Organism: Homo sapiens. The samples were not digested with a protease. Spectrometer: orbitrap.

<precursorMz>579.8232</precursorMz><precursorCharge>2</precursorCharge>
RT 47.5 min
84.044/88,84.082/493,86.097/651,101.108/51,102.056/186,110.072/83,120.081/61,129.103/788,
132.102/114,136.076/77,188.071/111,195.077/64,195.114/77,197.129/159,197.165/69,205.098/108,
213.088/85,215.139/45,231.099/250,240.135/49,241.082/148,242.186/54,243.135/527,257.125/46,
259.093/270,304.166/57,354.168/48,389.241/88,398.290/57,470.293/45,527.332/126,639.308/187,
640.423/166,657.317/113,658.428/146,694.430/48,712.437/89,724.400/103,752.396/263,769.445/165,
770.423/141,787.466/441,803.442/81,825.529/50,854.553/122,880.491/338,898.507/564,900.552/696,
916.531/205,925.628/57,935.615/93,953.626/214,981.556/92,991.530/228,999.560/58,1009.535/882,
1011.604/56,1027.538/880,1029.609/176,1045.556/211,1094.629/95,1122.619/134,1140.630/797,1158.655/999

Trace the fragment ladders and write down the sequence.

Precursor: m/z 579.8232; charge: 2+; neutral mass: 1157.632 Da.

y fragments, read from the C-terminus, starting with one water and one proton (19.018):
y1 132.102: +113.084 = L/I
y3 389.241: +257.139 = tentatively E + K, or R + T, order unknown
y5 658.428: +269.187 = tentatively L/I + R, order unknown
y6 787.466: +129.038 = E
y7 900.552: +113.086 = L/I
y8 1029.609: +129.057 = E
From the last y ion up to MH+: 129.03 = E

b series, N-terminal end first, starting from the mass of a proton (1.007):
b2 259.093: +258.086 = a gap consistent with E + E
b ion 657.317: +398.224 = residues not identified by this step
b ion 898.507: +241.190 = tentatively K + L/I, order unknown
b ion 1027.538: +129.031 = E
From the last b ion to the whole peptide (MH+, less water): 113.09 = L/I

Across the two ladders, b 657.317 to the complement of y 658.428: 156.10 = R
Across the two ladders, b 657.317 to the complement of y 389.241: 113.09 = L/I
Across the two ladders, b 898.507 to the complement of y 389.241: 128.10 = K

Match: EEIERIKEI, calculated mass 1157.629 Da. Telling L from I takes more than these masses.

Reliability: almost certain
Fragment assignments:
132.102: y1
389.241: y3
658.428: y5
787.466: y6
900.552: y7
1029.609: y8
259.093: b2
657.317: b5
898.507: b7
1027.538: b8
243.135: y2-18
640.423: y5-18
769.445: y6-18
241.082: b2-18
354.168: b3-18
639.308: b5-18
752.396: b6-18
880.491: b7-18
1009.535: b8-18
102.056: a1
231.099: a2
242.186: internal IK
398.290: internal RIK
527.332: internal ERIK
84.044: imm(E-18)
84.082: imm(K-17)
86.097: imm(L/I)
101.108: imm(K)